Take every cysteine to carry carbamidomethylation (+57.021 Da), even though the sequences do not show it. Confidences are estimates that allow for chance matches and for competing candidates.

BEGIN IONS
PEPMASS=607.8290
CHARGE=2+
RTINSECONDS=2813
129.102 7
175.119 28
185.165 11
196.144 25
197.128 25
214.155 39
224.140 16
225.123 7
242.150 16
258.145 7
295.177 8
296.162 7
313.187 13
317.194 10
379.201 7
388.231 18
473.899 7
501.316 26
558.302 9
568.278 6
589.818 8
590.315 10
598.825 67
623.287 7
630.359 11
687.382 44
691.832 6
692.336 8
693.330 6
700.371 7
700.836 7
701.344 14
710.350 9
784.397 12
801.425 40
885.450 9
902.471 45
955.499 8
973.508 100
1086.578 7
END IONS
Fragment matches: y1 = 175.119 | a2 = 214.155 | b2-H2O = 224.140 | b2-NH3 = 225.123 | b2 = 242.150 | b3-H2O = 295.177 | b3-NH3 = 296.162 | b3 = 313.187 | y3 = 317.194 | y4 = 388.231 | y5 = 501.316 | b6-NH3 = 568.278 | precursor-H2O^2+ = 598.825 | y6 = 630.359 | y7 = 687.382 | y8-NH3 = 784.397 | y8 = 801.425 | y9-NH3 = 885.450 | y9 = 902.471 | y10-H2O = 955.499 | y10 = 973.508
Interpretation: QLATNGELAAAR
Reliability: 99%
Elemental formula: C50H87N17O18; Theoretical neutral mass: 1213.6415 Da; Precursor mass error: +1.6 ppm; Cleavages seen: 9 of 11; Protein match: 4-aminobutyrate aminotransferase (gabT, P9WQ79); Location: 198-209; Species: Mycobacterium tuberculosis; Precursor neutral mass: 1213.643 Da

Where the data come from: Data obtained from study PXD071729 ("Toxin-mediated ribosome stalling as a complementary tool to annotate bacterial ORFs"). Species sampled: Mycobacterium tuberculosis H37Rv. The protein sample was treated with trypsin for digestion. Data were collected on Orbitrap Eclipse.